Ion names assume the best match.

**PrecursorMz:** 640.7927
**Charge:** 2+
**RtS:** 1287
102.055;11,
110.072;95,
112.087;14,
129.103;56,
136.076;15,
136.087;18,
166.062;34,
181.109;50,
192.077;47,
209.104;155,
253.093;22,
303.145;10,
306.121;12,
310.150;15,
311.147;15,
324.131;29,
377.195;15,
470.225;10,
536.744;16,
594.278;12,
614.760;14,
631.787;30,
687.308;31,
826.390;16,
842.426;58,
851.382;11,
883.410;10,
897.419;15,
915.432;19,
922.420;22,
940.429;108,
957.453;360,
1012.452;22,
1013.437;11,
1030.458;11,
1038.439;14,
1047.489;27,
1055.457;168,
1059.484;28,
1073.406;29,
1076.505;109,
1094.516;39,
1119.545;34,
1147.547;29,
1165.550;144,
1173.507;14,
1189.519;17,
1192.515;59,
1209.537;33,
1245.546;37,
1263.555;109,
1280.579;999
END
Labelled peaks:
immonium H 110.072
immonium R-NH3 112.087
immonium Y 136.076
a2 181.109
b2 209.104
internal-HD 253.093
b3-H2O 306.121
b3 324.131
internal-GRY 377.195
y8-H2O 2+ 470.225
y9 2+ 536.744
b6 594.278
precursor-H2O 2+ 631.787
y5 687.308
y6-NH3 826.390
y7-NH3 883.410
y8-NH3 940.429
y8 957.453
y9-NH3 1055.457
b9-NH3 1059.484
b9 1076.505
a10 1119.545
b10 1147.547
y10-NH3 1192.515
y10 1209.537
precursor 1280.579
Proposed peptide: AHDGGRYYRAD, 99%
Monoisotopic mass: 1279.5694 Da
Precursor error: +1.1 ppm
Share of listed intensity explained: 75%
Backbone bonds with an ion: 6 of 10
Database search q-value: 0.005
From protein: Collagen alpha-1(I) chain (COL1A1, P02452)
Taxon: Homo sapiens

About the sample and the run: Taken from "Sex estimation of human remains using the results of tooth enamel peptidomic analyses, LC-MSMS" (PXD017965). Taxon: Homo sapiens. Proteolytic digestion was not part of the sample preparation. MS instrument: Q Exactive.